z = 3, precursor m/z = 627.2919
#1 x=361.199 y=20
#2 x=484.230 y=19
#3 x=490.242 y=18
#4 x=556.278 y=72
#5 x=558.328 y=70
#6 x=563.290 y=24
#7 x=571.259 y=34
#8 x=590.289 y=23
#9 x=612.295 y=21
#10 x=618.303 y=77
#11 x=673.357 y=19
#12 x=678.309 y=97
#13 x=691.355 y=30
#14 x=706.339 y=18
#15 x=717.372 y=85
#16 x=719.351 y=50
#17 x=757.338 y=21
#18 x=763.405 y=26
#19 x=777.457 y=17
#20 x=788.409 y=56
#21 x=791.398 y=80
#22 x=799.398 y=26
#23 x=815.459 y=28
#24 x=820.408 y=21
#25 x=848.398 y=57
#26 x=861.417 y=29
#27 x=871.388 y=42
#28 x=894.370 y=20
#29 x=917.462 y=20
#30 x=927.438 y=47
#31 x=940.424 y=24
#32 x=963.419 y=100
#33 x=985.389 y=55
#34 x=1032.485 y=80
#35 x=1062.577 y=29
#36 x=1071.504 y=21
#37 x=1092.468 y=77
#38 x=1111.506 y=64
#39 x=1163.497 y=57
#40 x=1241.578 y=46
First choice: DRAVNYEDEAVQEWR, 0.99
Matched intensity: 46% | Cleavages seen: 9 of 14 | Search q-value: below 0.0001 | Species: Toxoplasma gondii | Precursor neutral mass: 1878.854 Da
Fragment matches:
#1 x=361.199 y=20 y2
#2 x=484.230 y=19 ?
#3 x=490.242 y=18 y3
#4 x=556.278 y=72 b5
#5 x=558.328 y=70 ?
#6 x=563.290 y=24 ?
#7 x=571.259 y=34 ?
#8 x=590.289 y=23 ?
#9 x=612.295 y=21 ?
#10 x=618.303 y=77 y4
#11 x=673.357 y=19 ?
#12 x=678.309 y=97 ?
#13 x=691.355 y=30 a6
#14 x=706.339 y=18 ?
#15 x=717.372 y=85 y5
#16 x=719.351 y=50 b6
#17 x=757.338 y=21 ?
#18 x=763.405 y=26 ?
#19 x=777.457 y=17 ?
#20 x=788.409 y=56 y6
#21 x=791.398 y=80 ?
#22 x=799.398 y=26 ?
#23 x=815.459 y=28 ?
#24 x=820.408 y=21 ?
#25 x=848.398 y=57 b7
#26 x=861.417 y=29 ?
#27 x=871.388 y=42 ?
#28 x=894.370 y=20 ?
#29 x=917.462 y=20 y7
#30 x=927.438 y=47 ?
#31 x=940.424 y=24 ?
#32 x=963.419 y=100 b8
#33 x=985.389 y=55 ?
#34 x=1032.485 y=80 y8
#35 x=1062.577 y=29 ?
#36 x=1071.504 y=21 ?
#37 x=1092.468 y=77 b9
#38 x=1111.506 y=64 ?
#39 x=1163.497 y=57 b10
#40 x=1241.578 y=46 ?

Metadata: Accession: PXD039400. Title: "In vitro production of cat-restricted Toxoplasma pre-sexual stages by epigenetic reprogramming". The study's record names Homo sapiens and Toxoplasma gondii RH. Sample details: strain: RH AP2XII-1 mAID / AP2XI-2 mAID; material: infected human foreskin fibroblast cells; genotype: AP2XII-1 and AP2XI-2 conditional double knockdown (auxin-inducible degron); treatment: indole-3-acetic acid (AP2 depletion); time: 48 h; medium: DMEM with 10% fetal bovine serum. Protease used: trypsin. The mass spectrometer was Q Exactive HF.